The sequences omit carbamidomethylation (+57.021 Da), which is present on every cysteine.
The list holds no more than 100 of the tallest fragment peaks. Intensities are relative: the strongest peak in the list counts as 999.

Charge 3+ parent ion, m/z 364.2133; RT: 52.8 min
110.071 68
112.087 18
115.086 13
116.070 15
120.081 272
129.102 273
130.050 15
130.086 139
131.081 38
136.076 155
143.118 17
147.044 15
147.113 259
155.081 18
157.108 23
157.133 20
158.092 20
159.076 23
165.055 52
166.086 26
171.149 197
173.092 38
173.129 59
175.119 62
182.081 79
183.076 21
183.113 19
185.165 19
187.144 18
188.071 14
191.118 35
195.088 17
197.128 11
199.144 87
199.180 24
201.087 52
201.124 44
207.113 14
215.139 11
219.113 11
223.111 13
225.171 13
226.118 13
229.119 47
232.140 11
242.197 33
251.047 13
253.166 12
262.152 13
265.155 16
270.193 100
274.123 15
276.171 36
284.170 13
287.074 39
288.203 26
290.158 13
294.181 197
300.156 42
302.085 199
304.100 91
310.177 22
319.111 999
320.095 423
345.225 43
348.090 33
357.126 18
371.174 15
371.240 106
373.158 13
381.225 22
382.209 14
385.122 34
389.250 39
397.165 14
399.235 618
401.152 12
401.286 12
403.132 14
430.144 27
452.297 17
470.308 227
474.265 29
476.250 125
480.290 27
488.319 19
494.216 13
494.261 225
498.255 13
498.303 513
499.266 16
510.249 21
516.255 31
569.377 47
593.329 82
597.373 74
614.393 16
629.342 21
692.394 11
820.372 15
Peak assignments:
399.235,b3
498.303,b4
129.102,y1-H2O
120.081,F immonium
147.113,y1
470.308,a4
494.261,y4
294.181,y2
130.086,y1-NH3
476.250,y4-H2O
371.240,a3
270.193,b2
593.329,y5
597.373,b5
569.377,a5
300.156,VEA internal
276.171,y2-H2O
191.118,b3-H2O(2+)
242.197,a2
480.290,b4-H2O
381.225,b3-H2O
183.113,y3(2+)
112.087,R-NH3 immonium
382.209,b3-NH3
253.166,b2-NH3
692.394,y6
Peptide candidates:
* RLEVVEAFK (99%)
PTMs: none
Monoisotopic mass: 1089.6182 Da
Precursor mass error: -0.2 ppm
Protein match: DNA-directed RNA polymerase subunit beta' (rpoC, A0A857DFG1)
Residues: 209-217
Order not shown by the fragments: R1-L2

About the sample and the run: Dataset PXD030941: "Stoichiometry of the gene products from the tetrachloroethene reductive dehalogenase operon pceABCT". The biological source of the sample is Dehalobacter restrictus. The sample was digested using trypsin. Recorded with HCD fragmentation (instrument: Orbitrap Exploris 480).